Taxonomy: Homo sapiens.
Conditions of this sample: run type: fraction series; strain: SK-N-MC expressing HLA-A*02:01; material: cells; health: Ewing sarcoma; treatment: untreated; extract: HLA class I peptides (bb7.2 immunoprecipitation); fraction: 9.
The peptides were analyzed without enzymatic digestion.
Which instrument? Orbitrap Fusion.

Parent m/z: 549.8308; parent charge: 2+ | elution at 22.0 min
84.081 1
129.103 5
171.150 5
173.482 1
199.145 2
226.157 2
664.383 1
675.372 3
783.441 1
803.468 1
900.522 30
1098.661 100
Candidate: VVPKAQKETV, fairly high, 90%
Mods: none | Error: +2.4 ppm | Share of listed intensity explained: 28% | Bonds covered: 3 of 9 | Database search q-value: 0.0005 | Source protein: Protein 4.1 (EPB41, P11171) | Residues: 583-592 | Species: Homo sapiens | Residues the ladder does not order: A5-V10
Identified fragments:
84.081 1 imm. K-17
129.103 5 ?
171.150 5 a2
173.482 1 ?
199.145 2 b2
226.157 2 ?
664.383 1 ?
675.372 3 y6
783.441 1 ?
803.468 1 y7
900.522 30 y8
1098.661 100 ?